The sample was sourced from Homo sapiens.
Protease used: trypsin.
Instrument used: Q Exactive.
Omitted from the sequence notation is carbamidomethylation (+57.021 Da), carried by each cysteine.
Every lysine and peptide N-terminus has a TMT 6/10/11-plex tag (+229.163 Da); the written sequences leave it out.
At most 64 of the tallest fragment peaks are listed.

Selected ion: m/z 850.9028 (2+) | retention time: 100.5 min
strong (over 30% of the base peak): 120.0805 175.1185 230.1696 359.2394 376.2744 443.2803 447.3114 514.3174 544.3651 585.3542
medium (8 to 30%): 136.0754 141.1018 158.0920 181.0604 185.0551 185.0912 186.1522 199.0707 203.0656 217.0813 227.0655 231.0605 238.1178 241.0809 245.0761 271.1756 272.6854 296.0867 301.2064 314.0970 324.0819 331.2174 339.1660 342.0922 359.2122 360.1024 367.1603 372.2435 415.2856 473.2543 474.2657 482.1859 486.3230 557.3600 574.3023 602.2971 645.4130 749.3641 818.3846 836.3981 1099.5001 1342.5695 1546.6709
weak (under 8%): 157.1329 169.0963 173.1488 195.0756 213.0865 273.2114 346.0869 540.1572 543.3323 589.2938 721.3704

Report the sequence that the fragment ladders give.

The precursor ion at m/z 850.9028 carries charge 2+, so its neutral mass is 1699.791 Da.

y series from the C-terminal end, starting value H2O + H+ (19.018):
y1 175.1185: +156.1007 = R
y3 359.2394: +184.1209 = a gap, perhaps A + L/I
y4 474.2657: +115.0263 = perhaps D
y5 589.2938: +115.0281 = D
y? 1099.5001: +510.2063 = a gap, not read here
MH+ minus the last y ion: 601.30 = a gap, not read here

The b ions, taken from the N-terminus, build up from a proton (1.007):
b1 359.2122: +358.2049 = E with the terminal +229.16
b2 473.2543: +114.0421 = N
b3 602.2971: +129.0428 = E
b4 749.3641: +147.0670 = F
b5 836.3981: +87.0340 = S
b? 1342.5695: +506.1714 = a gap, not read here
Delta (MH+ - H2O - last b): 340.22 = a gap, not read here

The complement of y 589.2938 lies 276.11 from b 836.3981: a gap, perhaps E + F

These singly charged ions give only part of the sequence: ENEFS<gap 276.11>D<gap 115.0263><gap 184.1209>R.

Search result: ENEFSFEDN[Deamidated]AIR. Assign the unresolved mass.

276.11: FE, 276.111 by calculation
115.0263: N[Deamidated], 115.027 by calculation
184.1209: AI, 184.121 by calculation
Peptide mass: 1699.789 Da (calculated).

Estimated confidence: 99%
Matched peaks: whole tag = 230.1696, y1 = 175.1185, y3 = 359.2394, immonium F = 120.0805, y4 = 474.2657, internal EDN[Deamidated]-H2O = 342.0922, b3 = 602.2971, b9 = 1342.5695, b5 = 836.3981, b1 = 359.2122, internal EDN[Deamidated] = 360.1024, b4 = 749.3641, a3 = 574.3023, y1-NH3 = 158.0920, a1 = 331.2174, b2 = 473.2543, b5-H2O = 818.3846, y2-NH3 = 271.1756, y9 = 1099.5001, a4 = 721.3704, y5 = 589.2938